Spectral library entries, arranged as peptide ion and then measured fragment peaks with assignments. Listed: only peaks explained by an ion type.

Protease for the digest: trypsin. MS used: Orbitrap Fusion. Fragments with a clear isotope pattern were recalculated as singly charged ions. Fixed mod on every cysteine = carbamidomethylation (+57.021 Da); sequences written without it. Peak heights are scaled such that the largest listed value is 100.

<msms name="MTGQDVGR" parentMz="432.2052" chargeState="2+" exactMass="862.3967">
<Mz>104.053 158.092 175.120 205.101 232.139 233.095 272.105 331.210 446.235 574.293 631.315 732.365</Mz>
<rel>60 8 37 53 15 18 5 45 25 10 100 56</rel>
<label>"imm M" "y1-NH3" "y1" "a2" "y2" "b2" "b3-H2O" "y3" "y4" "y5" "y6" "y7"</label>
</msms>
Certainty: 99%

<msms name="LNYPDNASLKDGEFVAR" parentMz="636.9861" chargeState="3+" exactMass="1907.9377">
<Mz>120.081 136.076 175.119 200.139 211.109 228.135 273.119 327.130 398.167 492.293 661.322 678.356 711.355 793.383 841.402 921.468 1121.586 1518.756</Mz>
<rel>13 62 22 11 26 100 10 12 11 10 20 27 10 39 19 24 16 100</rel>
<label>"imm F" "imm Y" "y1" "a2" "b2-NH3" "b2" "int. NAS" "int. PDN" "int. PDNA" "y4" "y6-NH3" "y6" "y13^2" "y7" "y15^2" "y8" "y10" "y14"</label>
</msms>
Certainty: 99%